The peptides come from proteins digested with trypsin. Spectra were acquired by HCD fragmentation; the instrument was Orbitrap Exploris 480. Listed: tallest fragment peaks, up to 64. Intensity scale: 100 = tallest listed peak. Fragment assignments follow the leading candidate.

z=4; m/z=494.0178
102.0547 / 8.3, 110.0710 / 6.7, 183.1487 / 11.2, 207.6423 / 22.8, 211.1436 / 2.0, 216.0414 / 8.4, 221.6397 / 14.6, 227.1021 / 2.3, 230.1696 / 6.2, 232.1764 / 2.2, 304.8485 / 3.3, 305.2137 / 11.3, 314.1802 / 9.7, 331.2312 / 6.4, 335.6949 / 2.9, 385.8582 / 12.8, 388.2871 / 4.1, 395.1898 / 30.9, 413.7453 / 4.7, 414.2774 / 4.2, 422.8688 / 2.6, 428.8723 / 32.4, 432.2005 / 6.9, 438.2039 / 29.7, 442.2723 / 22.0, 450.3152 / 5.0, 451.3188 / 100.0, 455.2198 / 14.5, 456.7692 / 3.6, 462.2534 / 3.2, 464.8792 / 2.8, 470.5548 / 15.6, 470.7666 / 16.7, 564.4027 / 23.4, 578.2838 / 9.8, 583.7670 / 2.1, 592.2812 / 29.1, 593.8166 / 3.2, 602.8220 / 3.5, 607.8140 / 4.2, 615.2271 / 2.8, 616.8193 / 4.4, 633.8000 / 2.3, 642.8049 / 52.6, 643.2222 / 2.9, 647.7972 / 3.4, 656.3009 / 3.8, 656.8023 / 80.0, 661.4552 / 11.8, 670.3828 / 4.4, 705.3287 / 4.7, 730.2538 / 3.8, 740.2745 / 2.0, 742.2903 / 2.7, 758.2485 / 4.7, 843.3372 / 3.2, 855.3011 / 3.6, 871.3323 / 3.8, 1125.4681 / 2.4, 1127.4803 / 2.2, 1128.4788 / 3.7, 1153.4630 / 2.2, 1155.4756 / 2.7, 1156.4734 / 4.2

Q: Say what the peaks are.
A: immonium E = 102.0547 | immonium H = 110.0710 | internal PL-28 = 183.1487 | internal PL = 211.1436 | immonium Y(ph) = 216.0414 | b1^2+ = 221.6397 | internal EP = 227.1021 | whole tag = 305.2137 | b5^3+ = 314.1802 | y3^2+ = 331.2312 | b3^2+ = 335.6949 | b6^3+ = 395.1898 | b4^2+ = 413.7453 | a1 = 414.2774 | b7^3+ = 438.2039 | b1 = 442.2723 | y1 = 451.3188 | b5-17^2+ = 462.2534 | b8^3+ = 470.5548 | b5^2+ = 470.7666 | y2 = 564.4027 | b6-17^2+ = 583.7670 | b6^2+ = 592.2812 | internal RNY(+79.97)E = 643.2222 | b7-18^2+ = 647.7972 | b7^2+ = 656.8023 | y3 = 661.4552 | b3 = 670.3828 | b8^2+ = 705.3287

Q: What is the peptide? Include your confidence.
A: (+304.21)-HIDRNY(+79.97)EPLK(+304.21)
Certainty: secure

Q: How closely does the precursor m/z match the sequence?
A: m/z calculated: 494.0180. Resulting error: -0.4 ppm.